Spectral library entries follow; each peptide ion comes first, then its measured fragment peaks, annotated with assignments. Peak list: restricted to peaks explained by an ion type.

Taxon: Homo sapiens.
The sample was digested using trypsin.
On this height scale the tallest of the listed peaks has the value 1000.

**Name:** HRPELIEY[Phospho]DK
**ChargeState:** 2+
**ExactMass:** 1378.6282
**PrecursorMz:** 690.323
Mass	INTENSITY	label
277.144	11	b2-NH3
633.349	15	b5
634.211	18	y4
641.336	27	p-H3PO4²⁺
746.434	30	b6
875.476	31	b7
1086.475	29	y8
1118.502	12	b8
1233.530	36	b9
1379.640	1000	p
Posterior probability: 0.99